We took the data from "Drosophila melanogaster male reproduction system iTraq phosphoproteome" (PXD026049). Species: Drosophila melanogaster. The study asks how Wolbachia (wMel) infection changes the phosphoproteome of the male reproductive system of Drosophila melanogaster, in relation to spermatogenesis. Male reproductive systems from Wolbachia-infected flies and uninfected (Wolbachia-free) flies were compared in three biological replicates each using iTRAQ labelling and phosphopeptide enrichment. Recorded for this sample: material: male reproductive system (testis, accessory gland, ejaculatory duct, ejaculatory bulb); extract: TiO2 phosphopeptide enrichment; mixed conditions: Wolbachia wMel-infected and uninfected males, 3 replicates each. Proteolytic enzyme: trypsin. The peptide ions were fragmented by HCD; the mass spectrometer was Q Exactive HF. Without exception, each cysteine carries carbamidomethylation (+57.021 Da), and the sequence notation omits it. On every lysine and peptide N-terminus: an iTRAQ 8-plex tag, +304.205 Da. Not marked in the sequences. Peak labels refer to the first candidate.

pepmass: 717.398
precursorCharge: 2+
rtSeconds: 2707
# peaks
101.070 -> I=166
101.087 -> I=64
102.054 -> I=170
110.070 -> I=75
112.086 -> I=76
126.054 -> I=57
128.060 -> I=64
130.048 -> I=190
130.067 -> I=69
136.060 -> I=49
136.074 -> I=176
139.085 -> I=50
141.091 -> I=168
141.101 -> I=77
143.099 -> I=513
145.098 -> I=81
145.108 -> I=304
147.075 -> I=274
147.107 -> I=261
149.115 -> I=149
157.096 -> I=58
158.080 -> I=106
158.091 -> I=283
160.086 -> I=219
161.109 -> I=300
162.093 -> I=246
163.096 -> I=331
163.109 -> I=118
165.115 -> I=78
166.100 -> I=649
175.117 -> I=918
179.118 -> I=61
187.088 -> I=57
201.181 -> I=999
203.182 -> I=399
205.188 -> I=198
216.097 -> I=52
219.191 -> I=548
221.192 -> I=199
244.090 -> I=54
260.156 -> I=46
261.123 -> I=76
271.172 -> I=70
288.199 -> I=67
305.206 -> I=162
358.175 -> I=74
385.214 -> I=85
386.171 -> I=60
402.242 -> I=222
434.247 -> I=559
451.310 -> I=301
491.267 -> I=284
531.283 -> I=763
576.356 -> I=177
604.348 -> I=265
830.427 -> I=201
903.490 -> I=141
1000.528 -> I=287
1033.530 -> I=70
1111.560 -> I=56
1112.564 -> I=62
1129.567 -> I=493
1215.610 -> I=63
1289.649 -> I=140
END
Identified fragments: 102.054 immonium E, 112.086 immonium R-NH3, 158.091 y1-NH3, 175.117 y1, 271.172 y2-NH3, 288.199 y2, 385.214 y3-NH3, 402.242 y3, 434.247 b1, 491.267 b2, 531.283 y4, 576.356 a3, 604.348 b3, 830.427 y7, 903.490 b6, 1000.528 y9, 1129.567 b8-NH3
Proposed peptides:
  EGILADENLR (prob. 99%)
Matched intensity: 37%
Backbone bonds with an ion: 7 of 9
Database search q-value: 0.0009
Protein: Eukaryotic translation elongation factor 2 (eEF2, P13060)
Residues the ladder does not order: L4-D6